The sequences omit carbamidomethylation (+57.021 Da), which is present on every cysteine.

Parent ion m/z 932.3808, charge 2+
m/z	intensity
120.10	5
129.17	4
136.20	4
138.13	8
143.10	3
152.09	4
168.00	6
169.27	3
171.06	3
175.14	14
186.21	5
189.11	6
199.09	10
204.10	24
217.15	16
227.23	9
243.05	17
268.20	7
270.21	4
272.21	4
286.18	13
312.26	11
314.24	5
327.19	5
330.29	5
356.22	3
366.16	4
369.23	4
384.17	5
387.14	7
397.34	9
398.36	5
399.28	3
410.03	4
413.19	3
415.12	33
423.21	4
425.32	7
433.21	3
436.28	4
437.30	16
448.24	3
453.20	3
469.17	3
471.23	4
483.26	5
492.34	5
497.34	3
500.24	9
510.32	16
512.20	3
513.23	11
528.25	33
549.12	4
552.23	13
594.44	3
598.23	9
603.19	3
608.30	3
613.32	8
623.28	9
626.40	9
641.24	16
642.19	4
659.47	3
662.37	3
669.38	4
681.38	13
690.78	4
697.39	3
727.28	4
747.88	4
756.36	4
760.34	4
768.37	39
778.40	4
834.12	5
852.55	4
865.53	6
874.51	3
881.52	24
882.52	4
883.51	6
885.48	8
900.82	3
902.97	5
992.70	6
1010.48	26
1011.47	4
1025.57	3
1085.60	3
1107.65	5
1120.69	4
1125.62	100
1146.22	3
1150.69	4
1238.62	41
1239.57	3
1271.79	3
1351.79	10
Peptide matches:
1) SES(ph)ELIDELSEDFDR (85%)
2) S(ph)ESELIDELSEDFDR (15%)
Modifications: phosphorylation on S3
Chemical formula: C74H115N18O36P
Error: +0.6 ppm
Backbone bonds with an ion: 12 of 14
Protein match: Calpastatin (CAST, P20810)
Species: Homo sapiens
Residues the ladder does not order: S1-E2, F13-D14
Assigned peaks, assuming the first:
120.10: imm. F
175.14: y1
189.11: a2
199.09: b2-H2O
217.15: b2
272.21: y2-H2O
286.18: b3-H3PO4
356.22: a3
366.16: b3-H2O
384.17: b3
415.12: b4-H3PO4
437.30: y3
513.23: b4
528.25: b5-H3PO4
552.23: y4
598.23: a5
608.30: b5-H2O
626.40: b5
641.24: b6-H3PO4
642.19: b6-H3PO4 13C
681.38: y5
756.36: b7-H3PO4
768.37: y6
881.52: y7
882.52: y7 13C
885.48: b8-H3PO4
1010.48: y8
1011.47: y8 13C
1085.60: b10-H3PO4
1125.62: y9
1238.62: y10
1239.57: y10 13C
1351.79: y11

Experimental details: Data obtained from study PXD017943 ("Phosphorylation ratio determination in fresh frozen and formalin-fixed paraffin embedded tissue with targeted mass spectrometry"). The sample originates from Homo sapiens. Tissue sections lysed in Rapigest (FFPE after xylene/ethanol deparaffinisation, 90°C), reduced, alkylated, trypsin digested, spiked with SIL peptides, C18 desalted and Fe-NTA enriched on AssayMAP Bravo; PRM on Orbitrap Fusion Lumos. Experimental condition: material: formalin-fixed paraffin-embedded brain tissue; clinical group: glioblastoma multiforme. These spectra were measured on Orbitrap Fusion Lumos. MS2 resolution: low (0.5 m/z tolerance).